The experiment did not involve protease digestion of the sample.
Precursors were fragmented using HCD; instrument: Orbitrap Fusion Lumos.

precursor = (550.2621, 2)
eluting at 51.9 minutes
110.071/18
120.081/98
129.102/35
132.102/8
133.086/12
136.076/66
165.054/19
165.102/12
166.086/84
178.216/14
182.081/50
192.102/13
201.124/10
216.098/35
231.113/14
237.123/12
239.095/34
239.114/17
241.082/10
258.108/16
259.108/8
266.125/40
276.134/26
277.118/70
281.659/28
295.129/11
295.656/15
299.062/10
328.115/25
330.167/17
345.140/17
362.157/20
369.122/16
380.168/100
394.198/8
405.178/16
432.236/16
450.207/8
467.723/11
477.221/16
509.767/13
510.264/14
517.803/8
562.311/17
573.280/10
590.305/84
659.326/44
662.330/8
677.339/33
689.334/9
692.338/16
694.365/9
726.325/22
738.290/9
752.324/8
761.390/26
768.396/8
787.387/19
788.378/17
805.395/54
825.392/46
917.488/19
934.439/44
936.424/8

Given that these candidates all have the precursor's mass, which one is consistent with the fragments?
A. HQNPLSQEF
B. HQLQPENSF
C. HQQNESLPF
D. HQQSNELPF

A, that is, HQNPLSQEF.

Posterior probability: 99%
Annotated peaks:
| m/z | ion |
|---|---|
| 380.168 | b3 |
| 120.081 | immonium F |
| 166.086 | y1 |
| 590.305 | b5 |
| 277.118 | y2-18 |
| 805.395 | b7 |
| 659.326 | b6-18 |
| 934.439 | b8 |
| 266.125 | b2 |
| 216.098 | int(SQ) |
| 677.339 | b6 |
| 362.157 | b3-18 |
| 787.387 | b7-18 |
| 110.071 | immonium H |
| 239.114 | b4(2+) |
| 562.311 | a5 |
| 345.140 | int(SQE) |
| 330.167 | b6-18(2+) |
| 405.178 | y3-18 |
| 477.221 | b4 |
| 258.108 | int(QE) |
| 295.656 | b5(2+) |
| 295.129 | y2 |
| 467.723 | b8(2+) |
| 201.124 | int(LS) |
| 573.280 | b5-17 |
| 394.198 | b7-18(2+) |